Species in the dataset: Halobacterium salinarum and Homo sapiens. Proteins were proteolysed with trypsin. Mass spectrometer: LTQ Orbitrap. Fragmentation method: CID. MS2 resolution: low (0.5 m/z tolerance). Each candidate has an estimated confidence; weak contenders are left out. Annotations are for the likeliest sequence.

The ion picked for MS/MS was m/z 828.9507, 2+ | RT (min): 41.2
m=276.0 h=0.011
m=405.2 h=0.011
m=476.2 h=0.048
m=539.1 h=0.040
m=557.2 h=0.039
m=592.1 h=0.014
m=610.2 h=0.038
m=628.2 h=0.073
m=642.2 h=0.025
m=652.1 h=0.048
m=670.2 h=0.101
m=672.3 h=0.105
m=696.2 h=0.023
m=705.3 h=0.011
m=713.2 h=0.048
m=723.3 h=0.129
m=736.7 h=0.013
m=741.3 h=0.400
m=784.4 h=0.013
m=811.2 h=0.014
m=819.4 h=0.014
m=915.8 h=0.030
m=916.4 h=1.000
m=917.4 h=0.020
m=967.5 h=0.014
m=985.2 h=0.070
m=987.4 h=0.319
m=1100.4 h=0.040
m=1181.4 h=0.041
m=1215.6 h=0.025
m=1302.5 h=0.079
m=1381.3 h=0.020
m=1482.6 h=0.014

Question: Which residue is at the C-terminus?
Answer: Arginine, symbol R.

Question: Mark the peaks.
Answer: y2 = 276.0, y3 = 405.2, y4 = 476.2, y6 = 672.3, y7 = 819.4, y8 = 916.4, y9 = 987.4, y10 = 1100.4, y11 = 1215.6, y12 = 1302.5, b7 = 670.2, b8 = 741.3, b10 = 985.2, b12 = 1181.4, b15 = 1482.6, b6-18 = 539.1, b8-18 = 723.3, a7 = 642.2, a8 = 713.2, y8+i = 917.4

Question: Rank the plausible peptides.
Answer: ALGISDLAPFPVAETR
Assignment confidence: 99%
Close rivals: nothing close

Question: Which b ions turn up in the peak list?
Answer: b7, b8, b10, b12 and b15.

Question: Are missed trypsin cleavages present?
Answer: There are none.

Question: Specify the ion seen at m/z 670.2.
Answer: What appears at m/z 670.2 is b7, namely the first 7 residues (ALGISDL), charge 1+.